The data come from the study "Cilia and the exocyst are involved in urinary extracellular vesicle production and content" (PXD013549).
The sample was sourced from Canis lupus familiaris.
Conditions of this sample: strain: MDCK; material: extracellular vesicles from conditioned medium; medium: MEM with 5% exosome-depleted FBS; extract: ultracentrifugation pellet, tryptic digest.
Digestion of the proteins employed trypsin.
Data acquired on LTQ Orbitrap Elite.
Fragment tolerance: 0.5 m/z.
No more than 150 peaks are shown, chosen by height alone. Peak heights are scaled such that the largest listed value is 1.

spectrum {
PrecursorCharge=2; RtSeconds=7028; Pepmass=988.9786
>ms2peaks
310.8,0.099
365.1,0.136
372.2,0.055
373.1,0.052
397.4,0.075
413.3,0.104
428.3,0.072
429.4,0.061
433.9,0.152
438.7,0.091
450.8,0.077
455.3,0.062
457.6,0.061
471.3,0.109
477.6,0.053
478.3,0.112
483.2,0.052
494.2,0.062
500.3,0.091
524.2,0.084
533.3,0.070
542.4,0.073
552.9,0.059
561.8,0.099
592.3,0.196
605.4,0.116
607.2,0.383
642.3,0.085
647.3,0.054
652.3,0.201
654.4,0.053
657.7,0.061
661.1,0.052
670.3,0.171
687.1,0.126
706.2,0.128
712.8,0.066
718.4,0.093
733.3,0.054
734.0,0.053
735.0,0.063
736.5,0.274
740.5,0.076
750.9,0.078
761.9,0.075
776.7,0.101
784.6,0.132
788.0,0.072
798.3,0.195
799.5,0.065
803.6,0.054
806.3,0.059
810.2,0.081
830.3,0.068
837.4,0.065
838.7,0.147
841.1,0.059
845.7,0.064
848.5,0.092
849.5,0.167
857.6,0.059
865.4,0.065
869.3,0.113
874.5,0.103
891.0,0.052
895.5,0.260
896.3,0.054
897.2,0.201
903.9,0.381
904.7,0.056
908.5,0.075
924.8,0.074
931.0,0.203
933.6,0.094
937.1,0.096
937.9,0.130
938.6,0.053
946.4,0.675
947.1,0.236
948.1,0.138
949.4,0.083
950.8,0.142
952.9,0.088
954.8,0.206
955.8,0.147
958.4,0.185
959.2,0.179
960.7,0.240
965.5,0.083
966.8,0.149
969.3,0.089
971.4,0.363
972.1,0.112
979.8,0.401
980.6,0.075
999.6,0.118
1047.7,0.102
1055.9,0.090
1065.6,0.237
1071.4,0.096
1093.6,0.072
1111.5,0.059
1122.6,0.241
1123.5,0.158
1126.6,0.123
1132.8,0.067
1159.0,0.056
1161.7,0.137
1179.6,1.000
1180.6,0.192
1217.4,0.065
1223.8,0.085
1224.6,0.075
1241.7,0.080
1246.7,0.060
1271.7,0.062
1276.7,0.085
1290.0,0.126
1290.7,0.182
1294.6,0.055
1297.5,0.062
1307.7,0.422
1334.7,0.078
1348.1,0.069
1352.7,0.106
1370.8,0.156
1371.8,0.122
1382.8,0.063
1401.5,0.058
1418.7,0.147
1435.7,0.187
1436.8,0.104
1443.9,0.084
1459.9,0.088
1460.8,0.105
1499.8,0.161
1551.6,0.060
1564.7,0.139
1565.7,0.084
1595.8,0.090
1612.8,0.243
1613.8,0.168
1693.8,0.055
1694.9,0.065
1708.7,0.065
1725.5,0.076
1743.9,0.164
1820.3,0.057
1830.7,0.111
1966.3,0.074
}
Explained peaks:
365.1	y3
478.3	y4
607.2	y5
849.5	y7
1065.6	y9
533.3	y9^2+
1122.6	y10
561.8	y10^2+
1179.6	y11
1307.7	y12
654.4	y12^2+
1435.7	y13
1564.7	y14
1693.8	y15
903.9	y16^2+
413.3	b4
542.4	b5
670.3	b6
798.3	b7
999.6	b10
1241.7	b12
1370.8	b13
1499.8	b14
1612.8	b15
1743.9	b16
1290.7	y12-NH3
1418.7	y13-NH3
524.2	b5-H2O
652.3	b6-H2O
837.4	b8-H2O
1111.5	b11-NH3
1352.7	b13-H2O
1595.8	b15-NH3
718.4	y13^2+ or y6-H2O
979.8	prec-H2O^2+
1123.5	y10 M+1
1180.6	y11 M+1
1371.8	b13 M+1
1436.8	y13 M+1
1565.7	y14 M+1
1613.8	b15 M+1
1694.9	y15 M+1
Sequence: AVLEEQQGGSELEELMSK, probability 99%
Modifications: none
Molecular formula: C82H137N21O33S
Precursor error: +0.9 ppm
Neutral mass: 1975.943 Da
Residues the ladder does not order: A1-V2, S17-K18